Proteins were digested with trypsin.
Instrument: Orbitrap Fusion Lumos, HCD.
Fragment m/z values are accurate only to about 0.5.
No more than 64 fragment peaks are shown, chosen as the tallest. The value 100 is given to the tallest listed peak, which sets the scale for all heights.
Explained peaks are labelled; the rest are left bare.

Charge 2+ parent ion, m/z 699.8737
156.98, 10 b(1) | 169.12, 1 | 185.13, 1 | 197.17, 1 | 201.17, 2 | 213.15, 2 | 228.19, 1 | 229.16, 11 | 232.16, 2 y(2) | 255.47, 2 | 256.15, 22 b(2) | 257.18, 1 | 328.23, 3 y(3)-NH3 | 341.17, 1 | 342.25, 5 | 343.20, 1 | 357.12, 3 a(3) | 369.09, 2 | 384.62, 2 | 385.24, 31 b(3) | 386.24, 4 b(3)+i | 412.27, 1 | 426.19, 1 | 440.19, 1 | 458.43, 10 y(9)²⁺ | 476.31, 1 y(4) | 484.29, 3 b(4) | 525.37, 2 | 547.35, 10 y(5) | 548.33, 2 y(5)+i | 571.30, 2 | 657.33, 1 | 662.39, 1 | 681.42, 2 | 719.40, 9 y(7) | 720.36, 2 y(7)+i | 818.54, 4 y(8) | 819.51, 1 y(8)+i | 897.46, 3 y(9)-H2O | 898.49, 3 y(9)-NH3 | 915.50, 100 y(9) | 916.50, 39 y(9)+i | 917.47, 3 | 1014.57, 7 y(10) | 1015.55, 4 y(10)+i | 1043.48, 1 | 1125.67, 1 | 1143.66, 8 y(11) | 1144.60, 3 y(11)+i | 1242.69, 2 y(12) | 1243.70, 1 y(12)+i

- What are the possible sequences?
  [+43.0058]-IVEVPVGDAMIGR
Chance of being right: 85%

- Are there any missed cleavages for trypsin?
  It has none.

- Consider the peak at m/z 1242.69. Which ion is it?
  The peak at m/z 1242.69 comes from y(12), that is, the last 12 residues (VEVPVGDAMIGR), charge 1+.

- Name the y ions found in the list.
  y2, y4, y5, y7, y8, y9, y10, y11 and y12.